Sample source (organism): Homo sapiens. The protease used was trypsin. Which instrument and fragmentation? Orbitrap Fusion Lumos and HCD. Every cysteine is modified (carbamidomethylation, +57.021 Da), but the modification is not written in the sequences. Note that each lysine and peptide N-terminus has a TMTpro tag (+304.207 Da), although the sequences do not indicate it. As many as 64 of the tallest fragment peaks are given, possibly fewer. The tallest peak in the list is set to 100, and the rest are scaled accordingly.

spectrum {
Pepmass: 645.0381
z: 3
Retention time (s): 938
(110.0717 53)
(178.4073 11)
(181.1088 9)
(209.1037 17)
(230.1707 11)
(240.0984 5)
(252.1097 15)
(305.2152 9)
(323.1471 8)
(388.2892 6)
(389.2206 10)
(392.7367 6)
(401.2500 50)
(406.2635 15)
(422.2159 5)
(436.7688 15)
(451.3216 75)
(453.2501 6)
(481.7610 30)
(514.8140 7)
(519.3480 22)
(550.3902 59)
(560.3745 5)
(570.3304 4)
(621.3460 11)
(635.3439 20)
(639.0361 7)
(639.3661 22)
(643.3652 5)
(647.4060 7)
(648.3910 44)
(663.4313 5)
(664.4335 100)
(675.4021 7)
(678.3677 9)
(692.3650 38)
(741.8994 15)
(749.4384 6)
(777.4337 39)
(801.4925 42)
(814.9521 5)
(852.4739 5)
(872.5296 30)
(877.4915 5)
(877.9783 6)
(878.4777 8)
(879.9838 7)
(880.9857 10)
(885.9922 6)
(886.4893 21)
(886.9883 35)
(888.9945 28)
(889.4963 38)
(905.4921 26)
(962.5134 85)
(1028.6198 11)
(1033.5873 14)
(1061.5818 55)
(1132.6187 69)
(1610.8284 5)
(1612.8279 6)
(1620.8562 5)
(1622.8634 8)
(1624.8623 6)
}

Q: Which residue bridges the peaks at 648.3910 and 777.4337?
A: The gap is 129.0427, which matches glutamate (E), residue mass 129.0426.

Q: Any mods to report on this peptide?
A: No.

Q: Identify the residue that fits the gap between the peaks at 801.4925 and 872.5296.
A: A residue mass of 71.0371, that of alanine (A), matches the observed gap of 71.0371.

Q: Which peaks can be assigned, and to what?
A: imm. H at 110.0717, int(AH-28) at 181.1088, int(AH) at 209.1037, int(HN) at 252.1097, cleaved tag at 305.2152, int(AHN) at 323.1471, y4-17^2 at 392.7367, y4^2 at 401.2500, b1 at 406.2635, int(VAHN) at 422.2159, y5^2 at 436.7688, y1 at 451.3216, y7^2 at 514.8140, b2 at 519.3480, y2 at 550.3902, y8-17^2 at 570.3304, b9^2 at 635.3439, precursor-18^3 at 639.0361, precursor-17^3 at 639.3661, y9^2 at 643.3652, y3-17 at 647.4060, b3 at 648.3910, y3 at 664.4335, b10^2 at 692.3650, b11^2 at 741.8994, a4 at 749.4384, b4 at 777.4337, y4 at 801.4925, y5 at 872.5296, b5 at 905.4921, b6 at 962.5134, y7 at 1028.6198, a7 at 1033.5873, b7 at 1061.5818, b8 at 1132.6187

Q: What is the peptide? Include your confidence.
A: TLEEQGVAHNVK [99%]